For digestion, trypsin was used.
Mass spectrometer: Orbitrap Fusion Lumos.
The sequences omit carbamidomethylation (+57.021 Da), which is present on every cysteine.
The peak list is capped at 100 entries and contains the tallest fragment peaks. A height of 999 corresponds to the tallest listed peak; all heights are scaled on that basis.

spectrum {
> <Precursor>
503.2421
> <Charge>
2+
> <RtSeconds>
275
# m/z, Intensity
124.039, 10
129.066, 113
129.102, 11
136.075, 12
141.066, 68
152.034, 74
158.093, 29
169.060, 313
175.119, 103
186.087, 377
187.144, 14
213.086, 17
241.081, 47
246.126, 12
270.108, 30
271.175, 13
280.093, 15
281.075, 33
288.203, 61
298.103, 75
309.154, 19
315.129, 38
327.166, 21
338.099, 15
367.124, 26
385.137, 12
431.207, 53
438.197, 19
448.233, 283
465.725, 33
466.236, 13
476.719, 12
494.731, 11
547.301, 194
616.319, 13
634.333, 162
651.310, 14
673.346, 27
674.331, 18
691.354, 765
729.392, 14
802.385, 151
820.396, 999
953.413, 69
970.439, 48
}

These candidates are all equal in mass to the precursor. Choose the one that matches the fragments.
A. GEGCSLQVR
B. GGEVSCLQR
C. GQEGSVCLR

C fits best.

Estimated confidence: 0.99
Annotated peaks: {"175.119": "y1+", "288.203": "y2+", "448.233": "y3+", "547.301": "y4+", "634.333": "y5+", "691.354": "y6+", "820.396": "y7+", "186.087": "b2+", "315.129": "b3+", "271.175": "y2-NH3+", "431.207": "y3-NH3+", "616.319": "y5-H2O+", "309.154": "y5-NH3++", "673.346": "y6-H2O+", "674.331": "y6-NH3+", "802.385": "y7-H2O+", "465.725": "y8-H2O++", "169.060": "b2-NH3+", "298.103": "b3-NH3+", "158.093": "a2+", "494.731": "precursor-NH3++"}